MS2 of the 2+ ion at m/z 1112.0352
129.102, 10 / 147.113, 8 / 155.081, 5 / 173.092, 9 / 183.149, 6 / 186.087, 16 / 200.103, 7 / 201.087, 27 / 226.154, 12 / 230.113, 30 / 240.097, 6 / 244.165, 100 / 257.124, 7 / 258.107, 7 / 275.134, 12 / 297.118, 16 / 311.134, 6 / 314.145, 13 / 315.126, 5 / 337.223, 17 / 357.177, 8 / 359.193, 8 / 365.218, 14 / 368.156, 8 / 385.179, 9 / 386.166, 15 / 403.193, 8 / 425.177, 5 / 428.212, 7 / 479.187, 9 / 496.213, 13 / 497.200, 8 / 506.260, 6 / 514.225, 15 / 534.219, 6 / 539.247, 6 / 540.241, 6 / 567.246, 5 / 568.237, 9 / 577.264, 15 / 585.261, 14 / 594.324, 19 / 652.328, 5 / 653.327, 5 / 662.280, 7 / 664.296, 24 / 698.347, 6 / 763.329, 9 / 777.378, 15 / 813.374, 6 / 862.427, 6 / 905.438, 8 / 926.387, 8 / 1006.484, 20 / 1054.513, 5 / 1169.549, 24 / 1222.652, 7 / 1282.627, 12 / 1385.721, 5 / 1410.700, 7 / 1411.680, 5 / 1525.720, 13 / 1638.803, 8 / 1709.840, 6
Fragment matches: 147.113 y1; 244.165 y2; 359.193 y3; 577.264 y5; 664.296 y6; 777.378 y7; 905.438 y8; 1006.484 y9; 1169.549 y10; 1282.627 y11; 1410.700 y12; 1525.720 y13; 1638.803 y14; 1709.840 y15; 201.087 b2; 258.107 b3; 386.166 b4; 514.225 b5; 585.261 b6; 698.347 b7; 813.374 b8; 1054.513 b10; 129.102 y1-H2O; 226.154 y2-H2O; 240.097 b3-H2O; 368.156 b4-H2O; 496.213 b5-H2O; 497.200 b5-NH3; 567.246 b6-H2O; 568.237 b6-NH3; 173.092 a2; 230.113 a3; 186.087 internal GQ; 200.103 internal QA; 257.124 internal QQ; 314.145 internal GQQ; 357.177 internal LDQ; 385.179 internal GQQA; 428.212 internal QALD; 506.260 internal QLYT
Proposed peptides:
* AEGQQALDQLYTQLSSMDPK, probability 85%
* AEGQQALDQLYTQLSAM[Oxidation]DPK, probability 15%
Different peptides fit this precursor.
Modifications: none; Calculated mass: 2222.0525 Da; Matched intensity: 73%; Backbone bonds with an ion: 17 of 19; Precursor neutral mass: 2222.056 Da; Residues the ladder does not order: A1-E2, S16-M17

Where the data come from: Protein digestion was performed with trypsin. The measurements used Q Exactive as the mass spectrometer and HCD for fragmentation.